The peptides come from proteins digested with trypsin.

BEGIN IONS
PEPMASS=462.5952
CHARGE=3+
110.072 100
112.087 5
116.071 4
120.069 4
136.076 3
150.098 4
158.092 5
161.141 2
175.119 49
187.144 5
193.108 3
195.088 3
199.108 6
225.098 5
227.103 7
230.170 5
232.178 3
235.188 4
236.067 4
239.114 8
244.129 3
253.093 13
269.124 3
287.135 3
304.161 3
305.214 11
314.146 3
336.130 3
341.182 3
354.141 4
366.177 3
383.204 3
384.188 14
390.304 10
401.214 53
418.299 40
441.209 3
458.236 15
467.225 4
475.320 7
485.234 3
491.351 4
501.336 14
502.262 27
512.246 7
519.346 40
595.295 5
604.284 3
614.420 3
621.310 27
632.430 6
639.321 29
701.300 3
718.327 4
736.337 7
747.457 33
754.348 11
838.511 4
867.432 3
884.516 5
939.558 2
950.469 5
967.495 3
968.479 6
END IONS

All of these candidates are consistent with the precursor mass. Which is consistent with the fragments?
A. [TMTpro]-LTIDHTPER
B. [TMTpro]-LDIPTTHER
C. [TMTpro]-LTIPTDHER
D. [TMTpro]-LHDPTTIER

A

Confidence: almost certain
Fragment assignments: imm H = 110.072, imm R-NH3 = 112.087, y1-NH3 = 158.092, y1 = 175.119, int TP = 199.108, int DH-CO = 225.098, int PE = 227.103, int HT = 239.114, int DH = 253.093, y2-NH3 = 287.135, y2 = 304.161, cleaved tag = 305.214, int DHT-H2O = 336.130, int DHT = 354.141, int IDH = 366.177, y3-H2O = 383.204, y3-NH3 = 384.188, a1 = 390.304, y3 = 401.214, b1 = 418.299, int TIDH = 467.225, y4-NH3 = 485.234, a2 = 491.351, b2-H2O = 501.336, y4 = 502.262, b2 = 519.346, b3-H2O = 614.420, y5-H2O = 621.310, b3 = 632.430, y5 = 639.321, y6-H2O = 736.337, b4 = 747.457, y6 = 754.348, y7 = 867.432, b5 = 884.516, y8-H2O = 950.469, y8 = 968.479